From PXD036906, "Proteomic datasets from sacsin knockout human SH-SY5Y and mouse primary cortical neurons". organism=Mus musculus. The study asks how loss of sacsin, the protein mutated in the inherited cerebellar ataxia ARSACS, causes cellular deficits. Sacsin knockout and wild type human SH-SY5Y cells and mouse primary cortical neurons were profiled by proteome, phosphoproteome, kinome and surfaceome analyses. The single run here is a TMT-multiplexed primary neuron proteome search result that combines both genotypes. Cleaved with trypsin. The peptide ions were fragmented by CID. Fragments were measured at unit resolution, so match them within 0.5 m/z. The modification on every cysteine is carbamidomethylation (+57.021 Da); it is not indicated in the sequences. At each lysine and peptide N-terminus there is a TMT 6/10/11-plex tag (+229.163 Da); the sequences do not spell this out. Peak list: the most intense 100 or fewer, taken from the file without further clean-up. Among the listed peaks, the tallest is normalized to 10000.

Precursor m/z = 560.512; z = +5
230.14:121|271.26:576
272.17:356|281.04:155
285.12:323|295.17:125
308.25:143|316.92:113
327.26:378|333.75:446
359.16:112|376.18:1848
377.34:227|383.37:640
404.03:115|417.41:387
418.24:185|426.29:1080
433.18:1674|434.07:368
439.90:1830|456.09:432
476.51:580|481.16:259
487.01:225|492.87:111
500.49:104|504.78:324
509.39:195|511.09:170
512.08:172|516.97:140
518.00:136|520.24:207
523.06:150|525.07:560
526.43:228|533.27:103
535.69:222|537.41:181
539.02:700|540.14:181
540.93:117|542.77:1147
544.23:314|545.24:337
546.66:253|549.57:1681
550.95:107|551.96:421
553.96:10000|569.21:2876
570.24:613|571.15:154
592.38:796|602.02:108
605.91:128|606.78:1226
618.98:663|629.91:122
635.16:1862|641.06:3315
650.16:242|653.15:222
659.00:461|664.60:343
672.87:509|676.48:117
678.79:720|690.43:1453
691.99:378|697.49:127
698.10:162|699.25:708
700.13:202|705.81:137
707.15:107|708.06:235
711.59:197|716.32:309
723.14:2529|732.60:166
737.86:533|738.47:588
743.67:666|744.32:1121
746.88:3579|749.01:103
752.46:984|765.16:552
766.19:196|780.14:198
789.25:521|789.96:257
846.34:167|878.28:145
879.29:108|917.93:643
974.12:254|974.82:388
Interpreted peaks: 376.18 = y1 | 377.34 = y1+i | 426.29 = y5^2 | 439.90 = b6^2 | 456.09 = b2 | 569.21 = b3 | 570.24 = b3+i | 635.16 = y3-H2O or y15-H2O^3 | 641.06 = y15^3 | 744.32 = y11^2 or y18^3 | 917.93 = b15^2
Top hit: EPIPVLPTVHYNMGGIPTNYK
Chance of being right: 99%
Modified residues: only the fixed ones; Chemical formula: C124[13C]8H206N28[15N]2O34S; Share of listed intensity explained: 25%; Cleavages seen: 6 of 20; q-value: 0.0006; From protein: Succinate dehydrogenase [ubiquinone] flavoprotein subunit, mitochondrial (Sdha, Q8K2B3); Organism: Mus musculus; Residues the ladder does not order: E1-P2, P4-L6, P7-G15, P17-Y20